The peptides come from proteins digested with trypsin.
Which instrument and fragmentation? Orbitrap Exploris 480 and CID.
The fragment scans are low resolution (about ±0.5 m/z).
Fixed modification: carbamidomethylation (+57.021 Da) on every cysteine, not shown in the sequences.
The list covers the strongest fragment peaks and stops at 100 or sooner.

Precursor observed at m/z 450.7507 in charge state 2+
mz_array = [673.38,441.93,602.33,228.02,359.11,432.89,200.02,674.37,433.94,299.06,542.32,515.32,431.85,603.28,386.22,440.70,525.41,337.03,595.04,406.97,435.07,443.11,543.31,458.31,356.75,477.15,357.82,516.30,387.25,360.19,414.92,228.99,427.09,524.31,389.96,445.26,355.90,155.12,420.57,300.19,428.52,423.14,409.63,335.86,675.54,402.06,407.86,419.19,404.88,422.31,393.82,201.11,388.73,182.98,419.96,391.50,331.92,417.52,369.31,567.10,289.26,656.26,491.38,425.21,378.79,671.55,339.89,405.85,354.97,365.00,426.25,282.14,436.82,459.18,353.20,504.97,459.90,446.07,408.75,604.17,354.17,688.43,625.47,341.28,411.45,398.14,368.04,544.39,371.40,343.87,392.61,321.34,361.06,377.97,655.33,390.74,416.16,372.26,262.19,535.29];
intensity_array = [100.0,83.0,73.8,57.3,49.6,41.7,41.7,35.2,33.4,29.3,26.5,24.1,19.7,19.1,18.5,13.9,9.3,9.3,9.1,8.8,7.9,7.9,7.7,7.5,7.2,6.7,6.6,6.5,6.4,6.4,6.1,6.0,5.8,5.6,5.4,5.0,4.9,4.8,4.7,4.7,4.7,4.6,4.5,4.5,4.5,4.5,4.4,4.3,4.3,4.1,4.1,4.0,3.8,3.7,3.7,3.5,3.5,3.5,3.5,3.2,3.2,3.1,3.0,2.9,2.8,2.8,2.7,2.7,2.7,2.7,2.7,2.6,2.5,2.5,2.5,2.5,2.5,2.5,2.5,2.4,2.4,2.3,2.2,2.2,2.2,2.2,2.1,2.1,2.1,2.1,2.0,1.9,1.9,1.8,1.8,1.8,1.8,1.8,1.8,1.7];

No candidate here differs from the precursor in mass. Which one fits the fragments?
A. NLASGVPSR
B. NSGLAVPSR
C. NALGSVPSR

Candidate A, NLASGVPSR. b and y ions with a match: 13 for A, 8 for B and 10 for C.

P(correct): 0.99
Labelled peaks: 262.19 y2, 359.11 y3, 458.31 y4, 515.32 y5, 602.33 y6, 673.38 y7, 228.02 b2, 299.06 b3, 386.22 b4, 542.32 b6, 655.33 y7-18, 282.14 b3-17, 425.21 b5-18, 524.31 b6-18, 200.02 a2, 441.93 p-18(2+), 360.19 y3 13C, 387.25 b4 13C, 459.18 y4 13C, 516.30 y5 13C, 543.31 b6 13C, 603.28 y6 13C, 674.37 y7 13C